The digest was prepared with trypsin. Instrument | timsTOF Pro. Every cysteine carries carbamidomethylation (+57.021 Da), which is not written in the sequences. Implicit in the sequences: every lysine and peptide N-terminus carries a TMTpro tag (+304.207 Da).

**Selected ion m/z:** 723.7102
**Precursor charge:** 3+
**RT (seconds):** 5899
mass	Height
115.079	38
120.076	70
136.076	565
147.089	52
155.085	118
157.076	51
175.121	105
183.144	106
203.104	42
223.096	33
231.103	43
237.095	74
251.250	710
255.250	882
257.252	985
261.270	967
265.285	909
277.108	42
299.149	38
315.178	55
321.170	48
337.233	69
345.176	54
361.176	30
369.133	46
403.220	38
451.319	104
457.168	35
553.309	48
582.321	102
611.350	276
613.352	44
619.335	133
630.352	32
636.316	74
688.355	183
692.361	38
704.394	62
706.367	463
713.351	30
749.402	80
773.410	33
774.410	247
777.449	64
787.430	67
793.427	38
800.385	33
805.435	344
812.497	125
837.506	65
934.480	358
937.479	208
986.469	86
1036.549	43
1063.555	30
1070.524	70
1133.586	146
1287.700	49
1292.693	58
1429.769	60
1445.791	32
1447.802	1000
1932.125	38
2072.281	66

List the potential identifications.
1) QADSVEQAVYYCK (99%)

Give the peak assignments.
Imm-Y 136.08
b4 706.37
b6 934.48
b5 805.44
y2 611.35
y3 774.41
y4 937.48
b4-H2O 688.36
b8 1133.59
b3 619.34
y1 451.32
b5-H2O 787.43
y5 1036.55

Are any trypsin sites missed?
No missed sites.

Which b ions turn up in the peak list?
b3, b4, b5, b6 and b8.

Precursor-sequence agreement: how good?
m/z calculated: 723.7096. Resulting error: +0.9 ppm.